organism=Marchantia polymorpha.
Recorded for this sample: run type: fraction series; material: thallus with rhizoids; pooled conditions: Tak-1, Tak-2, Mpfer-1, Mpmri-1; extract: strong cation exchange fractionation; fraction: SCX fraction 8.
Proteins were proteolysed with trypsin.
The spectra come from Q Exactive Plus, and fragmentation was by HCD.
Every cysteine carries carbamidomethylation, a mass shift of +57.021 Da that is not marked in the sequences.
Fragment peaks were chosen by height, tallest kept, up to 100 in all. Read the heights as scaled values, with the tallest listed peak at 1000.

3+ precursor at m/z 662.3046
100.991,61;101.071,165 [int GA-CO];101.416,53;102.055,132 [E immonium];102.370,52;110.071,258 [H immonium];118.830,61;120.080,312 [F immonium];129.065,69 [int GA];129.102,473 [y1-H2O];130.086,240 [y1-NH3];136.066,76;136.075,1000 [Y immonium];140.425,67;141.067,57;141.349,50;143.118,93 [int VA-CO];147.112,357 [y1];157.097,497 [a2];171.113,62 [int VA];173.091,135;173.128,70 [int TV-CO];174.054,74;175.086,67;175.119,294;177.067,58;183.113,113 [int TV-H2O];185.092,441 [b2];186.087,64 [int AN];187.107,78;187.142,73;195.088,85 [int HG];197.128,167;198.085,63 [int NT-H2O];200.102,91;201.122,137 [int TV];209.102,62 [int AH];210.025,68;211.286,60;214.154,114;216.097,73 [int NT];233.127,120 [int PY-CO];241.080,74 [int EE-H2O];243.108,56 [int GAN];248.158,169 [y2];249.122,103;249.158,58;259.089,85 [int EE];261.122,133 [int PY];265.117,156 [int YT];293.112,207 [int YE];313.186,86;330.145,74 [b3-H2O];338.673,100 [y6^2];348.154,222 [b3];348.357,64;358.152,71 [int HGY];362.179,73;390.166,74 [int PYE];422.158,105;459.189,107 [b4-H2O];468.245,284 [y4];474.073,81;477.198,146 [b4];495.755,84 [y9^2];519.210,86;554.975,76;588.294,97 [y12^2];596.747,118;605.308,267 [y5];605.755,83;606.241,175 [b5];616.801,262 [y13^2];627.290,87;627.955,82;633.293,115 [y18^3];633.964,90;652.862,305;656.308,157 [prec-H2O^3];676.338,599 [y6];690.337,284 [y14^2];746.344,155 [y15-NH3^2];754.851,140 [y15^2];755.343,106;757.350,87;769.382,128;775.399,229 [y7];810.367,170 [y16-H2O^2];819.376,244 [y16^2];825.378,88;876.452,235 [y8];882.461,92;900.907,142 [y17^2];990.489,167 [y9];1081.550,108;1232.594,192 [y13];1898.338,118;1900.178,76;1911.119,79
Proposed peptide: SPYEEFGGGANTVAHGYTK (confidence 0.99)
Mods: none
Elemental formula: C88H125N23O30
Monoisotopic mass: 1983.8963 Da
Explained intensity: 72%
Backbone bonds with an ion: 15 of 18